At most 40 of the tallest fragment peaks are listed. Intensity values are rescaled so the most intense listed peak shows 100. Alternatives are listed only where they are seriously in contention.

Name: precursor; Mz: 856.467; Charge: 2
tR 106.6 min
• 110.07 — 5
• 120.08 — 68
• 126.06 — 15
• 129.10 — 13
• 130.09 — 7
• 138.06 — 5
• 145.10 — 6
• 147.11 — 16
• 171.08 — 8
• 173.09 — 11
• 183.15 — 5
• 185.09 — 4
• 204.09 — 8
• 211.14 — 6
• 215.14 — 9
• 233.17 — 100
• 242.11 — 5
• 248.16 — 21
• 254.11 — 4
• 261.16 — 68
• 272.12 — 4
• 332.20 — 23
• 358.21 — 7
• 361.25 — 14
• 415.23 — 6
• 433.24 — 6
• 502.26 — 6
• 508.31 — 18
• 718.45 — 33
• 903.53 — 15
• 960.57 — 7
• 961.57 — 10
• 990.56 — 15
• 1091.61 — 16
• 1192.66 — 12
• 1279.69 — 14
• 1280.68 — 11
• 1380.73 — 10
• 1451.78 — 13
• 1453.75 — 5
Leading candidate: FIATSTTSGQPIFLTK (very strong)
Mods: none
Chemical formula: C79H126N18O24
Calculated monoisotopic mass: 1710.9192 Da
Explained intensity: 85%
Source protein: Isoform 2 of Interleukin-36 beta (IL36B, Q9NZH7-2)
Position in protein: 126-141
Species: Homo sapiens
Cleavage: one end was not made by the enzyme
Stretches of unproven order: F1-I2, G9-Q10, P11-I12
Peaks accounted for:
• 110.07 — 5 [none]
• 120.08 — 68 [imm. F]
• 126.06 — 15 [none]
• 129.10 — 13 [y1-H2O]
• 130.09 — 7 [y1-NH3]
• 138.06 — 5 [none]
• 145.10 — 6 [internal-AT-CO]
• 147.11 — 16 [y1]
• 171.08 — 8 [none]
• 173.09 — 11 [internal-AT]
• 183.15 — 5 [internal-PI-CO]
• 185.09 — 4 [none]
• 204.09 — 8 [none]
• 211.14 — 6 [internal-PI]
• 215.14 — 9 [internal-LT]
• 233.17 — 100 [a2]
• 242.11 — 5 [none]
• 248.16 — 21 [y2]
• 254.11 — 4 [none]
• 261.16 — 68 [b2]
• 272.12 — 4 [none]
• 332.20 — 23 [b3]
• 358.21 — 7 [internal-PIF]
• 361.25 — 14 [y3]
• 415.23 — 6 [b4-H2O]
• 433.24 — 6 [b4]
• 502.26 — 6 [b5-H2O]
• 508.31 — 18 [y4]
• 718.45 — 33 [y6]
• 903.53 — 15 [y8]
• 960.57 — 7 [none]
• 961.57 — 10 [none]
• 990.56 — 15 [y9]
• 1091.61 — 16 [y10]
• 1192.66 — 12 [y11]
• 1279.69 — 14 [y12]
• 1280.68 — 11 [none]
• 1380.73 — 10 [y13]
• 1451.78 — 13 [y14]
• 1453.75 — 5 [none]

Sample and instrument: The sample was taken from Homo sapiens. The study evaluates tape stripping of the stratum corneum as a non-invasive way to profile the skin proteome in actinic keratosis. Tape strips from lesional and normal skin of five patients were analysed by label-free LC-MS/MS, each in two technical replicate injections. Cleavage enzyme: trypsin. Fragment spectra were generated by HCD and measured on Q Exactive.